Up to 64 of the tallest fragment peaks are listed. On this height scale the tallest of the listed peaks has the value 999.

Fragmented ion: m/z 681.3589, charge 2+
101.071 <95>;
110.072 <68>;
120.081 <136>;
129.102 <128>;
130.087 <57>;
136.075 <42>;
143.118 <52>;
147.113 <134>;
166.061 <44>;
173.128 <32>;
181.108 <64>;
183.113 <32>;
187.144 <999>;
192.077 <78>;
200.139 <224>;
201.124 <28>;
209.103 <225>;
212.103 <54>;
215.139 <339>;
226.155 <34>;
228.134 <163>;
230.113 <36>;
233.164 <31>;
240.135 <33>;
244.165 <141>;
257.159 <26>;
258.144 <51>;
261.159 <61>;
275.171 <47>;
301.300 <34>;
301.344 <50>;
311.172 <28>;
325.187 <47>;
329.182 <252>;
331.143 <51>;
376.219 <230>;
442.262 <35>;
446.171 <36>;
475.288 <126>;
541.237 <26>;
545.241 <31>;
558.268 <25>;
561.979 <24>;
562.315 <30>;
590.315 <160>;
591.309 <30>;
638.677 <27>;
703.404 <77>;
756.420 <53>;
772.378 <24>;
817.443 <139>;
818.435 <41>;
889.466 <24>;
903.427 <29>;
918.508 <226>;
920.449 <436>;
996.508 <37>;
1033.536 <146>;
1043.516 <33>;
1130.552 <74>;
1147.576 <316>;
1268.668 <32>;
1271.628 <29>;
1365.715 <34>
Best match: TLNLCNIDVTQK
Conf.: confident
Alternatives: none in contention
Chemical formula: C57H100N16O20S; Calculated monoisotopic mass: 1360.7021 Da; Precursor error: +0.9 ppm; Explained intensity: 71%; Protein: V-type proton ATPase 116 kDa subunit a 1 (Atp6v0a1, Q9Z1G4); Protein positions: 313-324; Organism: Mus musculus
Interpreted peaks: Q immonium = 101.07, y_1-H2O = 129.10, y_1-NH3 = 130.09, y_1 = 147.11, int VT-CO = 173.13, int VT-H2O = 183.11, a_2 = 187.14, int LN-CO = 200.14, int VT = 201.12, int TQ-H2O = 212.10, b_2 = 215.14, int LN = 228.13, int TQ = 230.11, y_2-H2O = 257.16, y_2-NH3 = 258.14, y_2 = 275.17, b_3-H2O = 311.17, b_3 = 329.18, int NLC = 331.14, y_3 = 376.22, b_4 = 442.26, int CNID = 446.17, y_4 = 475.29, y_5 = 590.32, y_6 = 703.40, y_7 = 817.44, y_8-NH3 = 903.43, y_8 = 920.45, y_9 = 1033.54, y_10-NH3 = 1130.55, y_10 = 1147.58

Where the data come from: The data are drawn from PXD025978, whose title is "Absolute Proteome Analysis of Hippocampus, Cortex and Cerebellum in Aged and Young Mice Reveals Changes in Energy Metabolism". The biological material was derived from Mus musculus. Sample details: strain: C57BL/10J; extract: SDS lysate, MED FASP LysC and trypsin digest. enzyme=trypsin. Data were collected with HCD fragmentation on Q Exactive HF.